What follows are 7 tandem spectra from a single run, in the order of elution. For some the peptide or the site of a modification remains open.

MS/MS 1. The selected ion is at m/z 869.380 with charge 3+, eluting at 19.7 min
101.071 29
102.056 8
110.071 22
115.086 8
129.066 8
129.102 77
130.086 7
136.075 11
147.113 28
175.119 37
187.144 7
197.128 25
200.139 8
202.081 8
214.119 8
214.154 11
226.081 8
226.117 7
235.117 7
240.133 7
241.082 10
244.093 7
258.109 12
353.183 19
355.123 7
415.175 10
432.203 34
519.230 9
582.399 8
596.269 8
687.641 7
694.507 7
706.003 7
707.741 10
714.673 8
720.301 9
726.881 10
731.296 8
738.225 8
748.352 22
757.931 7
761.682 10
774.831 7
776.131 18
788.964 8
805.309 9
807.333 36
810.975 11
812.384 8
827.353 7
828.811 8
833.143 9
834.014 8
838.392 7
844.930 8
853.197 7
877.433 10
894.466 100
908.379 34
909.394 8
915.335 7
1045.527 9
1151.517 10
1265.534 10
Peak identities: y(1) = 175.119, y(3) = 432.203, y(4) = 519.230, y(6) = 720.301, y(7) = 807.333, y(8) = 908.379, y(11) = 1265.534, y(3)-17 = 415.175, b(3)-17 = 353.183, b(5)-18 = 596.269, a(1) = 101.071, a(2) = 214.154, imm E = 102.056
Best match: QLQEDQENNLQDNQTSNSSPC[Carbamidomethyl]R via the M+1 peak
Reliability: 90%
Organism: Homo sapiens; Measured neutral mass: 2605.118 Da (M+1 peak)

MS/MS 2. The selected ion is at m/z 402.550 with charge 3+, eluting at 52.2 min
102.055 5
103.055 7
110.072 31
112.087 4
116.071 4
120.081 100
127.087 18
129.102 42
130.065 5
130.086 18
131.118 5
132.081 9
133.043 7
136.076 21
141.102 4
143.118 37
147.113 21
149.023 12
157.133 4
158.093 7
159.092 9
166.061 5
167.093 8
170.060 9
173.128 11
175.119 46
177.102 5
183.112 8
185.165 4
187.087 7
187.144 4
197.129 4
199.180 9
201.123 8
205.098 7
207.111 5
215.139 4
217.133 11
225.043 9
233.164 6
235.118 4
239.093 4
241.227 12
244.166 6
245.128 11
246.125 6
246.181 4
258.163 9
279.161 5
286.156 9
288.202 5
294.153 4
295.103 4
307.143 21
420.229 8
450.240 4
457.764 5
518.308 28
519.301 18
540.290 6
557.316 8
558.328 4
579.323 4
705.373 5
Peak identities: y(1) = 175.119, y(4) = 557.316, y(4)(2+) = 279.161, y(7)(2+) = 457.764, b(2) = 205.098, y(1)-17 = 158.093, y(4)-17 = 540.290, b(2)-18 = 187.087, a(2) = 177.102, imm E = 102.055, imm R-17 = 112.087, imm F = 120.081
Best match: FGSPFIPERR
Reliability: 65%
Alternatives: something else (35%)
Measured neutral mass: 1204.628 Da

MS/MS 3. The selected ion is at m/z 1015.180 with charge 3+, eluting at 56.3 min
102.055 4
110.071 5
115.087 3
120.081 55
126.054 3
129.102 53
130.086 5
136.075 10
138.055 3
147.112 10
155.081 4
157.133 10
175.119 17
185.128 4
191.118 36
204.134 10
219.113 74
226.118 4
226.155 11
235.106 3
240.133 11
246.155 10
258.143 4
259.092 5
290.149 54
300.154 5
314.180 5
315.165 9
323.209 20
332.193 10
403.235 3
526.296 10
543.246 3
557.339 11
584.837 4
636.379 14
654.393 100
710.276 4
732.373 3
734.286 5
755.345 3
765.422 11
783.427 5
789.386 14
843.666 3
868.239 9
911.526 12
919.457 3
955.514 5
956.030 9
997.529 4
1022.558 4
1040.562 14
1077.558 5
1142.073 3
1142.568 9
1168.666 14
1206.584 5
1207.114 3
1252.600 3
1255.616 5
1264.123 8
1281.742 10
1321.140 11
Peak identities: y(1) = 147.112, y(2) = 204.134, y(3) = 332.193, y(5) = 557.339, y(6) = 654.393, y(7) = 783.427, y(8) = 911.526, y(9) = 1040.562, y(10) = 1168.666, y(10)(2+) = 584.837, y(11) = 1281.742, y(18)(2+) = 1077.558, y(19)(2+) = 1142.073, y(22)(2+) = 1321.140, b(2) = 219.113, b(3) = 290.149, b(4) = 403.235, y(1)-18 = 129.102, y(1)-17 = 130.086, y(3)-18 = 314.180, y(3)-17 = 315.165, y(7)-18 = 765.422, y(9)-18 = 1022.558, a(2) = 191.118, int(AL-28) = 157.133, int(AL) = 185.128, int(PK) = 226.155, int(KE-18) = 240.133, int(KE) = 258.143, int(EE) = 259.092, int(ALD) = 300.154, int(PPK) = 323.209, imm E = 102.055, imm F = 120.081
Best match: FAALDNEEEDKEEEIIKEKEPPKQGK
Reliability: 99%
Organism: Homo sapiens; Measured neutral mass: 3042.518 Da

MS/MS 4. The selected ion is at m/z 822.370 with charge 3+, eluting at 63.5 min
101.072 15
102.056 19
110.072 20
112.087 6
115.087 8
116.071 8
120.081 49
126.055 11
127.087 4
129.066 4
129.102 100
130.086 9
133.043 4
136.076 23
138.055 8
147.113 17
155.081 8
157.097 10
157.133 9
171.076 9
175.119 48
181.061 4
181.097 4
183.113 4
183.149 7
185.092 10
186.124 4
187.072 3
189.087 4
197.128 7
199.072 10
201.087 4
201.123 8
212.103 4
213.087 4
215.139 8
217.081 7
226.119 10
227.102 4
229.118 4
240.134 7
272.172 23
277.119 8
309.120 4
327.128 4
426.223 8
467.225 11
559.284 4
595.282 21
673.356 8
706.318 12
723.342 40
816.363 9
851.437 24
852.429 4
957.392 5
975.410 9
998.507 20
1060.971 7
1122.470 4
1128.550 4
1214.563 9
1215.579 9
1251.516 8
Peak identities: y(1) = 175.119, y(3) = 467.225, y(4) = 595.282, y(5) = 723.342, y(6) = 851.437, y(6)(2+) = 426.223, y(7) = 998.507, y(16)(2+) = 1060.971, b(2) = 217.081, b(8) = 975.410, b(9) = 1122.470, b(10) = 1251.516, y(5)-17 = 706.318, b(2)-18 = 199.072, b(3)-18 = 327.128, b(8)-18 = 957.392, a(1) = 102.056, a(2) = 189.087, precursor-18(3+) = 816.363, int(EF) = 277.119, imm Q = 101.072, imm R-17 = 112.087, imm F = 120.081, imm Y = 136.076
Best match: ESQSEREEFESEFKQQYER
Reliability: 99%
Organism: Homo sapiens; Measured neutral mass: 2464.088 Da

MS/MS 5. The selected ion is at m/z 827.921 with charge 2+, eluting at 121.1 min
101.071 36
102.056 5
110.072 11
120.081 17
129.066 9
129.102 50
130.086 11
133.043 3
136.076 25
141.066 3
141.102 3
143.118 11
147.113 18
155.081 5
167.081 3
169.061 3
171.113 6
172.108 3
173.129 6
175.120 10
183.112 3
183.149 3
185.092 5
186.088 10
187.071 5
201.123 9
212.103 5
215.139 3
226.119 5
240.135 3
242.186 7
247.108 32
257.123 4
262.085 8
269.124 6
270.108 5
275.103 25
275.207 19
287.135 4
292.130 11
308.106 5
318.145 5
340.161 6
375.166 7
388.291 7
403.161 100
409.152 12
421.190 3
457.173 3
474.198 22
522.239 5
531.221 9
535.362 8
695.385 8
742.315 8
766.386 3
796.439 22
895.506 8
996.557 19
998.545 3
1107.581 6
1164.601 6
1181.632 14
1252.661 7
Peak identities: y(1) = 147.113, y(2) = 275.207, y(3) = 388.291, y(4) = 535.362, y(5) = 695.385, y(6) = 796.439, y(7) = 895.506, y(8) = 996.557, y(10) = 1181.632, y(11) = 1252.661, b(2) = 275.103, b(3) = 403.161, b(4) = 474.198, b(5) = 531.221, y(1)-18 = 129.102, y(1)-17 = 130.086, y(9)-17 = 1107.581, y(10)-17 = 1164.601, b(4)-17 = 457.173, b(7)-18 = 742.315, a(2) = 247.108, a(3) = 375.166, int(AG) = 129.066, int(TV-28) = 173.129, int(TV-18) = 183.112, int(GQ) = 186.088, int(TV) = 201.123, int(LK) = 242.186, int(QAG) = 257.123, int(TC[Carbamidomethyl]) = 262.085, int(GQT-18) = 269.124, int(GQT) = 287.135, int(YQ) = 292.130, int(C[Carbamidomethyl]F) = 308.106, int(TC[Carbamidomethyl]F) = 409.152, int(C[Carbamidomethyl]FL) = 421.190, int(TC[Carbamidomethyl]FL) = 522.239, imm Q = 101.071, imm F = 120.081, imm C(cam) = 133.043, imm Y = 136.076
Best match: [Gln->pyro-Glu]-QYQAGQTVTC[Carbamidomethyl]FLKK
Reliability: 99%
Organism: Homo sapiens; Measured neutral mass: 1653.827 Da

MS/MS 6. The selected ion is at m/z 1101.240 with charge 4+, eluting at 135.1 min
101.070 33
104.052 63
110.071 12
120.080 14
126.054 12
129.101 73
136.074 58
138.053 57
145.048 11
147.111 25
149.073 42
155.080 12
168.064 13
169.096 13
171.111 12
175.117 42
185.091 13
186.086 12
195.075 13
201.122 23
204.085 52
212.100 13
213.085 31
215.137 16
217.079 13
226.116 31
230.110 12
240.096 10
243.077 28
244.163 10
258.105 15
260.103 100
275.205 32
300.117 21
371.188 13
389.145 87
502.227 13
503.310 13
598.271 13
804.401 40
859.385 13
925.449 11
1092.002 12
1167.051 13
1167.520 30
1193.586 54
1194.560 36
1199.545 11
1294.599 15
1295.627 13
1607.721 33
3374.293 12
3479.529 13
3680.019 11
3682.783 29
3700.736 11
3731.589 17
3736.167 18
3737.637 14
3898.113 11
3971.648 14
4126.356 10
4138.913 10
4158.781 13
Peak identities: y(1) = 147.111, y(2) = 275.205, y(4) = 503.310, y(9) = 1193.586, y(10) = 1294.599, y(13) = 1607.721, y(20)(2+) = 1167.051, y(23)(3+) = 859.385, b(2) = 260.103, b(3) = 389.145, b(4) = 502.227, y(1)-18 = 129.101, b(2)-17 = 243.077, int(AGG) = 186.086, int(PDS) = 300.117, int(QEL) = 371.188, imm Q = 101.070, imm M = 104.052, imm Y = 136.074
Best match: MQELYGDGKDGDTQTDAGGEPDSLGQQPTDTPYEWDLDKK via the M+1 peak
Reliability: 60%
Alternatives: something else (40%)
Measured neutral mass: 4400.931 Da (M+1 peak)

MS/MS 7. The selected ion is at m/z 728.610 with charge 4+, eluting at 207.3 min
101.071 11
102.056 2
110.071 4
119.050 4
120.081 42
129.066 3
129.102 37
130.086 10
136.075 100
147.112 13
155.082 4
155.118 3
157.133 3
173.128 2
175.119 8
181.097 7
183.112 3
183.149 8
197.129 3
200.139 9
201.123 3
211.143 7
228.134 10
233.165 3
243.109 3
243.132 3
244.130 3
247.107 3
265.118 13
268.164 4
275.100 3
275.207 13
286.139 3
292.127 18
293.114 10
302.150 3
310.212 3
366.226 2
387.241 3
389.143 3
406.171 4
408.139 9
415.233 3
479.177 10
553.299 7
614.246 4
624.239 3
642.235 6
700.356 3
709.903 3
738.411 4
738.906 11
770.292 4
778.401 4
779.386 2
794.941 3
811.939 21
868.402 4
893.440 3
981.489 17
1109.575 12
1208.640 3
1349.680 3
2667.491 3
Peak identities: y(1) = 147.112, y(2) = 275.207, y(4) = 553.299, y(7) = 868.402, y(8) = 981.489, y(9) = 1109.575, y(10) = 1208.640, y(12)(2+) = 709.903, y(13)(2+) = 738.411, y(14)(2+) = 811.939, b(2) = 293.114, b(3) = 408.139, b(4) = 479.177, b(5) = 642.235, b(6) = 770.292, y(1)-18 = 129.102, y(1)-17 = 130.086, b(2)-18 = 275.100, b(5)-18 = 624.239, a(2) = 265.118, a(5) = 614.246, int(GP) = 155.082, int(PL-28) = 183.149, int(NI-28) = 200.139, int(PL) = 211.143, int(NI) = 228.134, int(QN) = 243.109, int(LE) = 243.132, int(DK) = 244.130, int(GPL) = 268.164, int(YQ) = 292.127, int(FGP) = 302.150, int(PLV) = 310.212, int(YQN) = 406.171, int(IFGP) = 415.233, imm Q = 101.071, imm E = 102.056, imm F = 120.081, imm Y = 136.075, y(13)(2+) M+1 = 738.906
Best match: YEDAYQYQNIFGPLVKLEADYDKK via the M+1 peak
Reliability: 70%
Alternatives: YEDAYQYQN[Deamidated]IFGPLVKLEADYDKK (10%); YEDAYQYQ[Deamidated]NIFGPLVKLEADYDKK (5%)
Organism: Homo sapiens; Measured neutral mass: 2910.411 Da (M+1 peak)

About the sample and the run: Sample organism: Homo sapiens. Experimental condition: strain: HUVEC (primary human umbilical vein endothelial cells); material: endothelial cells; treatment: interleukin 1-beta; extract: nuclear protein fraction; method: label-free DDA, Q Exactive. Protease for the digest: trypsin. The experiment used HCD for fragmentation.